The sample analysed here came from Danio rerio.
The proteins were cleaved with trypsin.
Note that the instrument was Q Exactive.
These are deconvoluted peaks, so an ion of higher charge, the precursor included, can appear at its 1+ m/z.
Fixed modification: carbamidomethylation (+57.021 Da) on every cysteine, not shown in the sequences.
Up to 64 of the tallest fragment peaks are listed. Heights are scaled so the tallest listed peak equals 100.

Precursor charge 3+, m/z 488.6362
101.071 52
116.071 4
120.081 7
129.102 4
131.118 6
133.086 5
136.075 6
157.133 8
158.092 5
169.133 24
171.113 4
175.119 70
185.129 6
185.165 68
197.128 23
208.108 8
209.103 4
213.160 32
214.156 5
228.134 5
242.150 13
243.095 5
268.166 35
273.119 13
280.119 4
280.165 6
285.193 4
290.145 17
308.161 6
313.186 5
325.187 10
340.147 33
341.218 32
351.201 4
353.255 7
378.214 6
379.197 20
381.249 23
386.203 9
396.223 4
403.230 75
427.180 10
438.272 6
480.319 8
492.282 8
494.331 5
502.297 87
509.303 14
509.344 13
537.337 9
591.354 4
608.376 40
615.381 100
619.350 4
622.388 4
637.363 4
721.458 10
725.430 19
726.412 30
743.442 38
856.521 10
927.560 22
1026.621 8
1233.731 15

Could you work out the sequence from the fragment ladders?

The precursor is at m/z 488.6362, its charge is 3+, and its neutral mass is 1462.887 Da.

The y-ion series, read from the C-terminus, with a start of 19.018 (water plus a proton):
y1 175.119: +156.101 = R
y2 290.145: +115.026 = D
y3 403.230: +113.085 = L/I
y4 502.297: +99.067 = V
y5 615.381: +113.084 = L/I
y6 743.442: +128.061 = Q
y7 856.521: +113.079 = L/I
y8 927.560: +71.039 = A
y9 1026.621: +99.061 = V
Between the last y ion and the whole peptide (MH+): 437.27 = an open gap

For the b series, read from the N-terminus and start from a proton (1.007):
b2 213.160: +212.153 = maybe L/I + V; order not shown
b3 341.218: +128.058 = Q
b4 438.272: +97.054 = P
b5 537.337: +99.065 = V
b6 608.376: +71.039 = A
b7 721.458: +113.082 = L/I

Putting the steps together: <212.153>QPVALQLVLDR. This is not a full sequence. Mass does not tell L from I, so L stands for either.

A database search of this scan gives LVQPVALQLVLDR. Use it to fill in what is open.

LV weighs 212.152, for the gap of 212.153.
Its calculated mass is 1462.887 Da, and the precursor gives 1462.887.

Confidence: 99%
Annotated peaks:
ion	m/z
Imm-Q	101.071
int AL-CO	157.133
y1-NH3	158.092
int PV-CO	169.133
int VA	171.113
y1	175.119
int AL	185.129
a2	185.165
int PV	197.128
b2	213.160
int LQ-CO	214.156
int VQ	228.134
int LQ	242.150
int PVA	268.166
y2-NH3	273.119
y2	290.145
int ALQ	313.186
int VQP	325.187
b3	341.218
int PVAL	381.249
y3-NH3	386.203
int QPVA	396.223
y3	403.230
b4	438.272
y4	502.297
a5	509.344
b5	537.337
b6-NH3	591.354
b6	608.376
y5	615.381
int PVALQL	622.388
b7	721.458
y6-H2O	725.430
y6-NH3	726.412
y6	743.442
y7	856.521
y8	927.560
y9	1026.621
y11-H2O	1233.731